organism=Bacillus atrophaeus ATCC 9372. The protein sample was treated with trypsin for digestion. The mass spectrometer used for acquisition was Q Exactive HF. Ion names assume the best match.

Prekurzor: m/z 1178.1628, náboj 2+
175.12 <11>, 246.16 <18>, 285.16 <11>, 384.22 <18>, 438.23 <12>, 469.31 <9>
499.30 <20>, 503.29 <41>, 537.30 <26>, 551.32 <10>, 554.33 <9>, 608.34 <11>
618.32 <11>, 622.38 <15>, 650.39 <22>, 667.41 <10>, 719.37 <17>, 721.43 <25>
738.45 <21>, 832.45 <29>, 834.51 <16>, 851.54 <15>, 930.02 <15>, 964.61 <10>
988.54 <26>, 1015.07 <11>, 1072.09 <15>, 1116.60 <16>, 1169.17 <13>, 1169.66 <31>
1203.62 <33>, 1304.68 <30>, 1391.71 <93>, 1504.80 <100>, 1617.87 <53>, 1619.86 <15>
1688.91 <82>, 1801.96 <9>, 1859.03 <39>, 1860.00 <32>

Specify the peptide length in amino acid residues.
Its length is 23 residues.

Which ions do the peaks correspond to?
175.12	y1
246.16	y2
503.29	y4
618.32	y5
719.37	y6
832.45	y7
988.54	y9
1116.60	y10
1203.62	y11
1304.68	y12
1391.71	y13
1504.80	y14
1617.87	y15
1688.91	y16
1859.03	y18
930.02	y18++
1015.07	y20++
1072.09	y21++
384.22	b4
554.33	b6
667.41	b7
738.45	b8
851.54	b9
964.61	b10
537.30	b6-NH3
650.39	b7-NH3
721.43	b8-NH3
834.51	b9-NH3
1169.17	prec-H2O++
1169.66	prec-NH3++
285.16	LNG internal

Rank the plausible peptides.
VLNGLGIAILSTSQGVLTDKEAR
Chance of being right: 0.99

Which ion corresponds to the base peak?
The ion at m/z 1504.80 is y14, corresponding to the last 14 residues (LSTSQGVLTDKEAR), charge 1+.

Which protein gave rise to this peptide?
Small ribosomal subunit protein uS8 (rpsH, A0ABM5M3R0), residues 97 to 119.

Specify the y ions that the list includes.
y1, y2, y4, y5, y6, y7, y9, y10, y11, y12, y13, y14, y15, y16, y18, y20 and y21.